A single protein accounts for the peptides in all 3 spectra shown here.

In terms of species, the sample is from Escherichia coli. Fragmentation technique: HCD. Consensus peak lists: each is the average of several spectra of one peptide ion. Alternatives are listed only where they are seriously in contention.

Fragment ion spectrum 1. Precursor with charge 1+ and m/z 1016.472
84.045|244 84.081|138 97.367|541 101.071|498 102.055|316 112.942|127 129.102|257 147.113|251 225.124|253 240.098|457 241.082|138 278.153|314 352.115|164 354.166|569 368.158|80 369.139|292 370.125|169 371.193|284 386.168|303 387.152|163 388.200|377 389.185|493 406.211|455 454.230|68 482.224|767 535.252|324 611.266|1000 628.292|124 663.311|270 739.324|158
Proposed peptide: Q[Gln->pyro-Glu]LEQEQMK
Reliability: secure
Matched peaks:
84.045|244 [a1] 84.081|138 [immonium K-NH3] 97.367|541 [unassigned] 101.071|498 [immonium Q] 102.055|316 [immonium E] 112.942|127 [unassigned] 129.102|257 [y1-H2O] 147.113|251 [y1] 225.124|253 [b2] 240.098|457 [unassigned] 241.082|138 [unassigned] 278.153|314 [y2] 352.115|164 [unassigned] 354.166|569 [b3] 368.158|80 [int. QEQ-H2O] 369.139|292 [int. EQE-H2O] 370.125|169 [unassigned] 371.193|284 [int. LEQ] 386.168|303 [int. QEQ] 387.152|163 [int. EQE] 388.200|377 [y3-H2O] 389.185|493 [unassigned] 406.211|455 [y3] 454.230|68 [a4] 482.224|767 [b4] 535.252|324 [y4] 611.266|1000 [b5] 628.292|124 [unassigned] 663.311|270 [y5] 739.324|158 [b6]

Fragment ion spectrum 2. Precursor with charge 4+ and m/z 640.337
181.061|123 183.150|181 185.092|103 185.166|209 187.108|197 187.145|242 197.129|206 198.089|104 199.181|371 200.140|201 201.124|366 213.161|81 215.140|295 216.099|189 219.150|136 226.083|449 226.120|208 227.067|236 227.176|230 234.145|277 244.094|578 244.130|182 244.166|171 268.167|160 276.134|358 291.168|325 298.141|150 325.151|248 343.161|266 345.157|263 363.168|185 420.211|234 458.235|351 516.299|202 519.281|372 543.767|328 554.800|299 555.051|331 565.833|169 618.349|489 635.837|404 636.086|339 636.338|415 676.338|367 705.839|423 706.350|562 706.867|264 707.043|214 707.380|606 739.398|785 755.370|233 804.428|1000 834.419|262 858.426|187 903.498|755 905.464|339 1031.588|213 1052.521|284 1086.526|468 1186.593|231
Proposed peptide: QDVPSFRPGDTVEVKVWVVEGSK
Reliability: secure
Matched peaks:
181.061|123 [unassigned] 183.150|181 [unassigned] 185.092|103 [int. PS] 185.166|209 [unassigned] 187.108|197 [unassigned] 187.145|242 [unassigned] 197.129|206 [int. VP] 198.089|104 [unassigned] 199.181|371 [unassigned] 200.140|201 [unassigned] 201.124|366 [int. TV] 213.161|81 [unassigned] 215.140|295 [unassigned] 216.099|189 [a2] 219.150|136 [unassigned] 226.083|449 [b2-H2O] 226.120|208 [unassigned] 227.067|236 [b2-NH3] 227.176|230 [unassigned] 234.145|277 [y2] 244.094|578 [b2] 244.130|182 [unassigned] 244.166|171 [unassigned] 268.167|160 [unassigned] 276.134|358 [unassigned] 291.168|325 [y3] 298.141|150 [unassigned] 325.151|248 [b3-H2O] 343.161|266 [b3] 345.157|263 [unassigned] 363.168|185 [unassigned] 420.211|234 [y4] 458.235|351 [unassigned] 516.299|202 [y9++] 519.281|372 [y5] 543.767|328 [unassigned] 554.800|299 [y20++++] 555.051|331 [y20++++ iso1] 565.833|169 [y10++] 618.349|489 [y6] 635.837|404 [precursor-H2O++++] 636.086|339 [precursor-NH3++++] 636.338|415 [precursor-NH3++++ iso1] 676.338|367 [unassigned] 705.839|423 [b13-H2O++] 706.350|562 [b13-H2O++ iso1] 706.867|264 [unassigned] 707.043|214 [y19+++] 707.380|606 [unassigned] 739.398|785 [y20+++] 755.370|233 [b14-H2O++] 804.428|1000 [y7] 834.419|262 [unassigned] 858.426|187 [unassigned] 903.498|755 [y8] 905.464|339 [unassigned] 1031.588|213 [y9] 1052.521|284 [unassigned] 1086.526|468 [unassigned] 1186.593|231 [unassigned]

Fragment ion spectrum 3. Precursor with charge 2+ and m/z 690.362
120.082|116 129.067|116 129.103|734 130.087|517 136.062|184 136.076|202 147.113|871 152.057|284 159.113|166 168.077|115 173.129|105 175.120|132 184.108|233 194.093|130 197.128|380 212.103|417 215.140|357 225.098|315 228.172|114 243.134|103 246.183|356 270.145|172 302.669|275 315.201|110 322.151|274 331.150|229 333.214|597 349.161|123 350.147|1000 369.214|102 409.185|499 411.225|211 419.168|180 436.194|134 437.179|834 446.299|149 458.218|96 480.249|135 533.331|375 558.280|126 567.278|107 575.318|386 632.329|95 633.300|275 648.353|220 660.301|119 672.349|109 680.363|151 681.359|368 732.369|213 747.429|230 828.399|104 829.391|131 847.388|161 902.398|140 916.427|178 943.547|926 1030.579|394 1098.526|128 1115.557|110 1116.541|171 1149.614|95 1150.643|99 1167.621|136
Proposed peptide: Q[Gln->pyro-Glu]THSPVVDSISVK
Reliability: secure
Matched peaks:
120.082|116 [unassigned] 129.067|116 [unassigned] 129.103|734 [y1-H2O] 130.087|517 [y1-NH3] 136.062|184 [unassigned] 136.076|202 [unassigned] 147.113|871 [y1] 152.057|284 [unassigned] 159.113|166 [unassigned] 168.077|115 [unassigned] 173.129|105 [unassigned] 175.120|132 [unassigned] 184.108|233 [unassigned] 194.093|130 [unassigned] 197.128|380 [int. PV] 212.103|417 [unassigned] 215.140|357 [unassigned] 225.098|315 [int. HS] 228.172|114 [y2-H2O] 243.134|103 [unassigned] 246.183|356 [y2] 270.145|172 [unassigned] 302.669|275 [unassigned] 315.201|110 [y3-H2O] 322.151|274 [a3] 331.150|229 [unassigned] 333.214|597 [y3] 349.161|123 [unassigned] 350.147|1000 [b3] 369.214|102 [unassigned] 409.185|499 [a4] 411.225|211 [int. PVVD] 419.168|180 [b4-H2O] 436.194|134 [unassigned] 437.179|834 [b4] 446.299|149 [y4] 458.218|96 [unassigned] 480.249|135 [unassigned] 533.331|375 [y5] 558.280|126 [unassigned] 567.278|107 [unassigned] 575.318|386 [y11-H2O++] 632.329|95 [unassigned] 633.300|275 [b6] 648.353|220 [y6] 660.301|119 [unassigned] 672.349|109 [unassigned] 680.363|151 [unassigned] 681.359|368 [precursor-H2O++] 732.369|213 [b7] 747.429|230 [y7] 828.399|104 [unassigned] 829.391|131 [b8-H2O] 847.388|161 [b8] 902.398|140 [unassigned] 916.427|178 [unassigned] 943.547|926 [y9] 1030.579|394 [y10] 1098.526|128 [unassigned] 1115.557|110 [unassigned] 1116.541|171 [b11-H2O] 1149.614|95 [unassigned] 1150.643|99 [unassigned] 1167.621|136 [unassigned]

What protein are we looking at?
Large ribosomal subunit protein bL19 (rplS, P0A7K6).

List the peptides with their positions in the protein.
QLEQEQMK (7-14), QDVPSFRPGDTVEVKVWVVEGSK (15-37), QTHSPVVDSISVK (75-87).

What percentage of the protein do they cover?
38% of the protein: 44 of 115 residues.